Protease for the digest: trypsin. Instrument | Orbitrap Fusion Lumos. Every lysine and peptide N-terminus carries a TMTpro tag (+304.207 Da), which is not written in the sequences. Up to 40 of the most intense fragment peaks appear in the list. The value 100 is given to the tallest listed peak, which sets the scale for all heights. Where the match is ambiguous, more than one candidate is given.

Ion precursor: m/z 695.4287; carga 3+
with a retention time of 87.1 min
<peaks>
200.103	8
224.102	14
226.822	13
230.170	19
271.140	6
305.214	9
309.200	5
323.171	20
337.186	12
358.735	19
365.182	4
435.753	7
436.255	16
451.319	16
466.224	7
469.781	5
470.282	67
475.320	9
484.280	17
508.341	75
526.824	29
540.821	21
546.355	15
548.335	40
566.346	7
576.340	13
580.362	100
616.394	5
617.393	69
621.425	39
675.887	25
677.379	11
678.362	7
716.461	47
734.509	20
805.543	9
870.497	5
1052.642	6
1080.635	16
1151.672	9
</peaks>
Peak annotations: 271.140 int(AQA); 305.214 cleaved tag; 365.182 int(N(-17.03)GPI); 451.319 y(1); 475.320 b(2); 508.341 y(2); 546.355 b(3); 617.393 b(4); 621.425 y(3); 716.461 b(5); 734.509 y(4); 805.543 y(5); 870.497 b(7); 1052.642 a(9); 1080.635 b(9); 1151.672 b(10)
Peptide: AVAAVN(-17.03)GPIAQALIGK (35%); or AVAAVN(-17.03)GPIAQAILGK (35%)
The sequence fits with Ile and with Leu.
Precursor neutral mass: 2083.264 Da